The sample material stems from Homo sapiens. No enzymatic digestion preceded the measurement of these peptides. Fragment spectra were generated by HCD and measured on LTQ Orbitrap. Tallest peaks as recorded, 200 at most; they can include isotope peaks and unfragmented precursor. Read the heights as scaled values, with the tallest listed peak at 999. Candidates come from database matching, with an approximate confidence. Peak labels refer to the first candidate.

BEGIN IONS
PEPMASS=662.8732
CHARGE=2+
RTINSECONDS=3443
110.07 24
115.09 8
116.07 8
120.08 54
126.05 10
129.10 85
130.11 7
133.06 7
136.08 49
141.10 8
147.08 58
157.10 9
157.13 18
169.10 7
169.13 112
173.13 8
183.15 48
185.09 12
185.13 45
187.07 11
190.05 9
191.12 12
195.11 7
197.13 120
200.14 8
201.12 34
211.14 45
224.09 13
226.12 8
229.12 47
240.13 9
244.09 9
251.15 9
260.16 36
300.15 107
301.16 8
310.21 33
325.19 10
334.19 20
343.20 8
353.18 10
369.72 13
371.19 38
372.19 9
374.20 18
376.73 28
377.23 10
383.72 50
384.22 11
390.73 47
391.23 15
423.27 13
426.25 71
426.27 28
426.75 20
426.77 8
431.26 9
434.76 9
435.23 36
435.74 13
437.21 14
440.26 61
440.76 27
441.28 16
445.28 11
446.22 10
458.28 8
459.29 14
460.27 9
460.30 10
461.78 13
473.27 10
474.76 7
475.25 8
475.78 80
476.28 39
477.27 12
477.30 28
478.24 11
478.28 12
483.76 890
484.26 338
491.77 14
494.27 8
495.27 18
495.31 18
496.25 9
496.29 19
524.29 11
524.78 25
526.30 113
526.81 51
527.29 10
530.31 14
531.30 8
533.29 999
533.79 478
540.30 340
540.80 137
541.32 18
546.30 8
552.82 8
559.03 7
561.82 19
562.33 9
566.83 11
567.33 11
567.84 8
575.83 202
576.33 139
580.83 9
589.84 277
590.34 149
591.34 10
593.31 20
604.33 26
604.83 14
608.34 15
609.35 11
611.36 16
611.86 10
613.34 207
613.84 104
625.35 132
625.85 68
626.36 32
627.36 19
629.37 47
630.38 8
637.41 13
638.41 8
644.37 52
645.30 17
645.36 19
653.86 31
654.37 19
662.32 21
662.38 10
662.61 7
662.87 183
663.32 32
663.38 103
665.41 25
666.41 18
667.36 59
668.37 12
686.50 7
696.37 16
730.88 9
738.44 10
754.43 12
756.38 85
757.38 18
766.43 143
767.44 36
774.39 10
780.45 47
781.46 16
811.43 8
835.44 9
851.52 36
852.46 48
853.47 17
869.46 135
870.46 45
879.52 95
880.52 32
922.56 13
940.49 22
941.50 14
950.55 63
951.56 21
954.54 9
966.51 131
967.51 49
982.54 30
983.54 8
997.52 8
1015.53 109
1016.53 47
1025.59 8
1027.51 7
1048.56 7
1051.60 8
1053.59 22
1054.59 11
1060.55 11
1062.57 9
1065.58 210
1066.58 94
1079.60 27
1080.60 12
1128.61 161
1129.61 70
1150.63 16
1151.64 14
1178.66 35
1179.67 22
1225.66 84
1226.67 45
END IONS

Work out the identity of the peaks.
110.07: imm. H, 136.08: imm. Y, 147.08: y2+, 157.13: internal-IA-CO, 169.13: a2+, 183.15: internal-PL-CO, 185.13: internal-IA, 187.07: internal-AD, 197.13: b2+, 201.12: internal-DL-CO, 211.14: internal-PL, 229.12: internal-DL, 251.15: internal-HI, 260.16: y3+, 300.15: internal-IAD, 301.16: internal-IAD M+1, 310.21: b3+, 371.19: internal-ADLA, 372.19: internal-ADLA M+1, 374.20: internal-PLY, 383.72: b6++, 384.22: b6++ M+1, 431.26: b7-H2O++, 437.21: internal-HIAD, 440.26: b7++, 440.76: b7++ M+1, 445.28: a4+, 446.22: y5+, 473.27: b4+, 475.78: b8++, 476.28: b8++ M+1, 524.29: b9-H2O++, 524.78: b9-NH3++, 530.31: internal-PLYR, 533.29: b9++, 533.79: b9++ M+1, 580.83: b10-H2O++, 589.84: b10++, 590.34: b10++ M+1, 604.33: y11-H2O++, 604.83: y11-H2O++ M+1, 611.36: b5-H2O+, 613.34: y11++, 613.84: y11++ M+1, 625.35: b11++, 625.85: b11++ M+1, 626.36: b11++ M+2, 629.37: b5+, 630.38: b5+ M+1, 653.86: parent-H2O++, 654.37: parent-H2O++ M+1, 662.87: parent++, 667.36: internal-PLYRH, 668.37: internal-PLYRH M+1, 696.37: y7+, 738.44: a6+, 766.43: b6+, 767.44: b6+ M+1, 780.45: internal-PLYRHI, 781.46: internal-PLYRHI M+1, 835.44: y8-NH3+, 851.52: a7+, 852.46: y8+, 879.52: b7+, 880.52: b7+ M+1, 922.56: a8+, 950.55: b8+, 951.56: b8+ M+1, 997.52: y9-H2O+, 1015.53: y9+, 1016.53: y9+ M+1, 1048.56: b9-NH3+, 1065.58: b9+, 1066.58: b9+ M+1, 1128.61: y10+, 1129.61: y10+ M+1, 1178.66: b10+, 1179.67: b10+ M+1, 1225.66: y11+, 1226.67: y11+ M+1

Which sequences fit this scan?
VPLYRHIADLAG, confident

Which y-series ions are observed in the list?
y2, y3, y5, y7, y8, y9, y10 and y11.

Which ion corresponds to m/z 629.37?
At m/z 629.37 the ion is b5+, which denotes the first 5 residues (VPLYR), charge 1+.

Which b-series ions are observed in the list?
b2, b3, b4, b5, b6, b7, b8, b9, b10 and b11.

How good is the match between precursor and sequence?
The calculated value is m/z 662.8722, and the resulting error is +1.5 ppm.